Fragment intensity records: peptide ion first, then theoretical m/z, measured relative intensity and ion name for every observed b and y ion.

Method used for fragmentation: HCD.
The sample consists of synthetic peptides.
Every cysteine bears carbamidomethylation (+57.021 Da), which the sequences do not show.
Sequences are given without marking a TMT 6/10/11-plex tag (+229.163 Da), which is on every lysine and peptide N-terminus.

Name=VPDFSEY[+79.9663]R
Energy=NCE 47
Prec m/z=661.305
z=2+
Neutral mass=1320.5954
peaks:
175.119,0.91 "y1"
329.239,1.00 "b1"
418.149,0.88 "y2"
541.318,0.55 "b3"
547.191,0.08 "y3"
634.223,0.16 "y4"
688.387,0.09 "b4"
775.419,0.05 "b5"
781.292,0.58 "y5"
896.319,0.08 "y6"
993.371,0.22 "y7"
END

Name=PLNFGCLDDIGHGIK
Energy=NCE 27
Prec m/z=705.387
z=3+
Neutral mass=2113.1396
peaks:
342.224,0.73 "y4^2+"
370.734,0.54 "y5^2+"
376.276,0.45 "y1"
427.276,0.60 "y6^2+"
440.307,0.06 "b2"
484.790,0.37 "y7^2+"
489.360,0.28 "y2"
542.303,0.07 "y8^2+"
546.381,1.00 "y3"
554.350,0.09 "b3"
598.845,0.04 "y9^2+"
678.861,0.03 "y10^2+"
683.440,0.20 "y4"
701.418,0.13 "b4"
707.372,0.07 "y11^2+"
740.462,0.47 "y5"
758.440,0.10 "b5"
780.906,0.04 "y12^2+"
784.890,0.55 "b12^2+"
813.401,0.39 "b13^2+"
837.927,0.06 "y13^2+"
853.546,0.06 "y6"
869.943,0.23 "b14^2+"
918.471,0.16 "b6"
968.573,0.03 "y7"
1031.555,0.06 "b7"
1083.600,0.06 "y8"
1146.582,0.21 "b8"
1261.608,0.51 "b9"
1374.693,0.21 "b10"
1431.714,0.29 "b11"
END

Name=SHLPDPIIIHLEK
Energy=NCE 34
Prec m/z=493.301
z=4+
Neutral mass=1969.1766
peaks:
227.634,0.12 "b2^2+"
284.176,0.06 "b3^2+"
317.202,0.08 "b1"
332.703,0.01 "b4^2+"
376.276,0.14 "y1"
378.234,0.20 "y4^2+"
390.216,0.16 "b5^2+"
397.927,0.13 "y8^3+"
434.776,0.10 "y5^2+"
438.742,0.05 "b6^2+"
451.601,0.01 "b10^3+"
454.261,1.00 "b2"
468.620,0.09 "y10^3+"
491.318,0.13 "y6^2+"
495.285,0.12 "b7^2+"
505.318,0.29 "y2"
506.315,0.07 "y11^3+"
547.860,0.07 "y7^2+"
551.827,0.09 "b8^2+"
567.345,0.39 "b3"
596.387,0.59 "y8^2+"
608.369,0.02 "b9^2+"
618.402,0.33 "y3"
653.900,0.12 "y9^2+"
702.427,0.16 "y10^2+"
755.461,0.31 "y4"
779.425,0.05 "b5"
868.545,0.14 "y5"
981.629,0.04 "y6"
END

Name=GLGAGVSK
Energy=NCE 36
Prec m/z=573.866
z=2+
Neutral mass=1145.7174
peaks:
287.192,0.44 "b1"
376.276,0.88 "y1"
400.276,0.53 "b2"
457.297,0.26 "b3"
463.308,0.78 "y2"
528.334,0.14 "b4"
585.356,0.37 "b5"
619.398,0.67 "y4"
684.424,0.49 "b6"
690.435,0.19 "y5"
747.456,1.00 "y6"
END

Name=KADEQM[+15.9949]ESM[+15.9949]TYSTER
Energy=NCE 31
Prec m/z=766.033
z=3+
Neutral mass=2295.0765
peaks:
175.119,0.27 "y1"
387.250,1.00 "b3^2+"
451.771,0.27 "b4^2+"
515.800,0.27 "b5^2+"
589.318,0.18 "b6^2+"
653.839,0.27 "b7^2+"
655.305,0.09 "y5"
697.355,0.09 "b8^2+"
756.352,0.09 "y6"
990.420,0.09 "y8"
END

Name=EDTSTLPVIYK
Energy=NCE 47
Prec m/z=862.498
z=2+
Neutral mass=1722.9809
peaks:
359.213,0.39 "b1"
376.276,0.47 "y1"
474.240,1.00 "b2"
539.339,0.44 "y2"
575.287,0.35 "b3"
652.423,0.19 "y3"
662.319,0.45 "b4"
751.492,0.03 "y4"
763.367,0.48 "b5"
848.544,0.08 "y5"
876.451,0.20 "b6"
973.504,0.04 "b7"
1072.572,0.03 "b8"
END

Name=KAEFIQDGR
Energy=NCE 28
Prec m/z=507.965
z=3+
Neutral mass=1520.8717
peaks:
175.119,0.03 "y1"
232.140,1.00 "y2"
294.218,0.04 "b1^2+"
329.736,0.02 "b2^2+"
394.258,0.08 "b3^2+"
467.792,0.08 "b4^2+"
475.226,0.01 "y4"
524.334,0.09 "b5^2+"
588.363,0.05 "b6^2+"
645.877,0.97 "b7^2+"
674.387,0.04 "b8^2+"
735.378,0.02 "y6"
END

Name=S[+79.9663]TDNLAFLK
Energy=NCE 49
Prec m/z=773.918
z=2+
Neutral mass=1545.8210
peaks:
376.276,1.00 "y1"
397.169,0.09 "b1"
489.360,0.37 "y2"
613.243,0.05 "b3"
636.428,0.23 "y3"
707.465,0.17 "y4"
727.286,0.04 "b4"
934.592,0.03 "y6"
END

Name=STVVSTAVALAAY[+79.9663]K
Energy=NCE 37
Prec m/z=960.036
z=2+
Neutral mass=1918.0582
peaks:
317.202,0.26 "b1"
376.276,0.72 "y1"
418.250,0.58 "b2"
517.318,1.00 "b3"
616.387,0.76 "b4"
619.305,0.29 "y2"
690.343,0.47 "y3"
703.419,0.36 "b5"
761.380,0.53 "y4"
804.466,0.29 "b6"
874.464,0.35 "y5"
875.504,0.61 "b7"
945.501,0.44 "y6"
974.572,0.39 "b8"
1044.569,0.19 "y7"
1045.609,0.46 "b9"
1115.606,0.13 "y8"
1158.693,0.17 "b10"
1216.654,0.08 "y9"
1229.730,0.13 "b11"
1303.686,0.20 "y10"
1402.754,0.08 "y11"
END

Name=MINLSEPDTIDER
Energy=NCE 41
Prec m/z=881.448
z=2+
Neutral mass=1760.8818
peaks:
175.119,0.46 "y1"
304.162,1.00 "y2"
361.211,0.54 "b1"
419.188,0.04 "y3"
474.295,0.20 "b2"
532.273,0.02 "y4"
588.338,0.40 "b3"
633.320,0.30 "y5"
701.422,0.13 "b4"
788.454,0.12 "b5"
845.400,0.16 "y7"
917.496,0.10 "b6"
1061.475,0.04 "y9"
1129.576,0.03 "b8"
1288.602,0.02 "y11"
1401.686,0.02 "y12"
END